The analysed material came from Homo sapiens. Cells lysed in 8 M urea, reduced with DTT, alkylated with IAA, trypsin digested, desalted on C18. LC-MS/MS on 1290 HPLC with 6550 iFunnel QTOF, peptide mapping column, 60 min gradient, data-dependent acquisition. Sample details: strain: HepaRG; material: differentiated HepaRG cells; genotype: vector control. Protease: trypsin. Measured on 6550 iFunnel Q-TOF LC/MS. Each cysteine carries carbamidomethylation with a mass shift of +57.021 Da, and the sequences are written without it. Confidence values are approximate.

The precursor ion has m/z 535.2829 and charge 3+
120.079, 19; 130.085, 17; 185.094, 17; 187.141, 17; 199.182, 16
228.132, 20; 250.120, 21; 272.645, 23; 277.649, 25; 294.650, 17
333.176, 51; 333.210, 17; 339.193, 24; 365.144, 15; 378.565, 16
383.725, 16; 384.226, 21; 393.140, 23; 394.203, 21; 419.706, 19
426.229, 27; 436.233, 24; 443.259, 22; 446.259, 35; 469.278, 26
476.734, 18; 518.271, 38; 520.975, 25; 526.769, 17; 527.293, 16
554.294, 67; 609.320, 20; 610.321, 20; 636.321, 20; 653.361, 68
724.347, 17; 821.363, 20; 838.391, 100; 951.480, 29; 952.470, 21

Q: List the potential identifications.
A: SPAGLQVLNDYLADK
Confidence: 0.99

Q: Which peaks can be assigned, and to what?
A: 333.176 (y(3)) | 446.259 (y(4)) | 609.320 (y(5)) | 724.347 (y(6)) | 838.391 (y(7)) | 419.706 (y(7) 2+) | 951.480 (y(8)) | 185.094 (b(2)) | 426.229 (b(5)) | 554.294 (b(6)) | 653.361 (b(7)) | 130.085 (y(1)-NH3) | 821.363 (y(7)-NH3) | 228.132 (a(3)) | 393.140 (internal NDY)

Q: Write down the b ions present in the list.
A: b2, b5, b6 and b7.